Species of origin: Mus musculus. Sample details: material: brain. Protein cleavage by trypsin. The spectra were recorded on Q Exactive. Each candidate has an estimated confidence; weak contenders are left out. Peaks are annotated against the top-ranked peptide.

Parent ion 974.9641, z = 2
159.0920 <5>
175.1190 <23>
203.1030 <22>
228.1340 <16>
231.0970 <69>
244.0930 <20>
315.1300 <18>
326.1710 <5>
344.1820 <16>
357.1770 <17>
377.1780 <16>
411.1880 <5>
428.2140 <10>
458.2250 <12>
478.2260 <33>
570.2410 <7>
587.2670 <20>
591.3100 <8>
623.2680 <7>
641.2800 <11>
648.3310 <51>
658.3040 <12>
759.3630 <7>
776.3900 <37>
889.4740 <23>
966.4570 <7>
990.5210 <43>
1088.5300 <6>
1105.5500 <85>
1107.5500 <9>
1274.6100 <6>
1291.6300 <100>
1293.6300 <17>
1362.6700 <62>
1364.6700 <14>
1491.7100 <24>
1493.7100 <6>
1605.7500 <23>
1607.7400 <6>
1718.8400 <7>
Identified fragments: 159.09 imm. W, 175.12 y1, 203.10 a2, 228.13 internal LN, 231.10 b2, 244.09 internal NE, 315.13 internal NEA, 326.17 b3-H2O, 344.18 b3, 357.18 internal ELN, 377.18 y3, 428.21 internal LNEA, 458.23 b4, 478.23 y4, 570.24 b5-NH3, 587.27 b5, 591.31 y5, 641.28 b6-NH3, 648.33 y6, 658.30 b6, 759.36 y7-NH3, 776.39 y7, 889.47 y8, 966.46 precursor-NH3++, 990.52 y9, 1088.53 y10-NH3, 1105.55 y10, 1274.61 y11-NH3, 1291.63 y11, 1362.67 y12, 1491.71 y13, 1605.75 y14, 1718.84 y15
Rank 1: TELNEAWDTLQGLTSDR, probability 99%
Molecular formula: C82H129N23O32; Precursor mass error: -1.9 ppm; Explained intensity: 93%; Cleavages seen: 14 of 16; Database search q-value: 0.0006; Protein: Spectrin alpha chain, erythrocytic 1 (Spta1, P08032); Location: 1263-1279; Species: Mus musculus; Neutral mass: 1947.914 Da